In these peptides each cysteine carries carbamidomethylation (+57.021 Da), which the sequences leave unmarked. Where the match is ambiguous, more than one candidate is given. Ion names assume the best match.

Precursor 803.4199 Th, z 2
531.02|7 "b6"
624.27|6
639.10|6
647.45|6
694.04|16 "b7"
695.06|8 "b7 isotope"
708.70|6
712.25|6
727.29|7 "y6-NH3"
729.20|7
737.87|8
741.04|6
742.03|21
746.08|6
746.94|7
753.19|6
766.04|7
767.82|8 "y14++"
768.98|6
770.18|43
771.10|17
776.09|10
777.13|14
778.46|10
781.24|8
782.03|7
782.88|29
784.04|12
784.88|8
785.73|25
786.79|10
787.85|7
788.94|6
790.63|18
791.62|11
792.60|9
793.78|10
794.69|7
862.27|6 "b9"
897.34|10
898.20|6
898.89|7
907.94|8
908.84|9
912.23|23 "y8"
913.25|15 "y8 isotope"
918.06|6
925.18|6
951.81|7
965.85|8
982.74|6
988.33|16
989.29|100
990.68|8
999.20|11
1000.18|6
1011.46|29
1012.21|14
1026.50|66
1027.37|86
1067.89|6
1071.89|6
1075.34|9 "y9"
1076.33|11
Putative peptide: AMADAAYPALILETR (90%)
Formula: C71H116N18O22S
Precursor error: +1.3 ppm
Backbone bonds with an ion: 4 of 14
Residues whose order the peaks leave open: M2-A6, P8-A9, L10-R15

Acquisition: Digested with trypsin. MS/MS fragmentation: CID. The fragment scans are low resolution (about ±0.5 m/z).